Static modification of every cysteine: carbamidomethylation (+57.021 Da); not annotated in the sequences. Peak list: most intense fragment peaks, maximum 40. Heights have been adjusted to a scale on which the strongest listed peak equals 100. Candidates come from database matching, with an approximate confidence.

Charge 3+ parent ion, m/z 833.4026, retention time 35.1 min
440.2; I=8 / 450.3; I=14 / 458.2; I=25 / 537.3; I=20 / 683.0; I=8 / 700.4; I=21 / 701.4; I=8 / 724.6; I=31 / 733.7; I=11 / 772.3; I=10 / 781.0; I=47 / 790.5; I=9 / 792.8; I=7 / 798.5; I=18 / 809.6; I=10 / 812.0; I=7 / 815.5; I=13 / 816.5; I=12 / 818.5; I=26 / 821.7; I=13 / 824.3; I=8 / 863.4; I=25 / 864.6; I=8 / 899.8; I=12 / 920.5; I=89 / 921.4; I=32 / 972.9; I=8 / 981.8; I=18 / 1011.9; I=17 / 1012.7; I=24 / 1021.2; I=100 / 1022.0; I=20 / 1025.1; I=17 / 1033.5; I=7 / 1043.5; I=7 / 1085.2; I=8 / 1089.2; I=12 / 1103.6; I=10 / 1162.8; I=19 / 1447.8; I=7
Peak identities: 450.3 is y3 +QFR; 537.3 is y4 +S; 700.4 is y5 +Y; 920.5 is y7 +GY; 1033.5 is y8 +L; 1021.2 is y19 2+; 1085.2 is y21 2+ +GA; 458.2 is b5; 683.0 is b15 2+; 733.7 is b16 2+ +T; 899.8 is b19 2+ +LGY; 981.8 is b20 2+ +Y; 1025.1 is b21 2+ +S; 1089.2 is b22 2+ +Q; 1162.8 is b23 2+ +F; 440.2 is b5-H2O; 1447.8 is b16-H2O; 724.6 is b16-H2O 2+; 781.0 is b17-H2O 2+; 809.6 is b18-H2O 2+ or y14-H2O 2+; 818.5 is y14 2+ or b18 2+; 863.4 is y6 or b10; 701.4 is y5 isotope; 921.4 is y7 isotope
ID: DTLGAPGPGPDESVATLGYYSQFR, probable
Elemental formula: C111H164N28O38
Backbone bonds with an ion: 10 of 23
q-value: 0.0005
Precursor neutral mass: 2497.186 Da
Order not shown by the fragments: D1-L3, G4-A5, P6-A15, G18-Y19

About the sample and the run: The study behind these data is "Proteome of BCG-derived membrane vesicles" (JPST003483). Sampled organism(s): Mycobacterium tuberculosis variant bovis BCG. Sample conditions: strain: BCG; material: membrane vesicles; extract: SDS-PAGE in-gel tryptic digest. The enzyme used for digestion was trypsin. Mass spectrometer used: LTQ Orbitrap Velos Pro. Fragment m/z values are accurate only to about 0.5.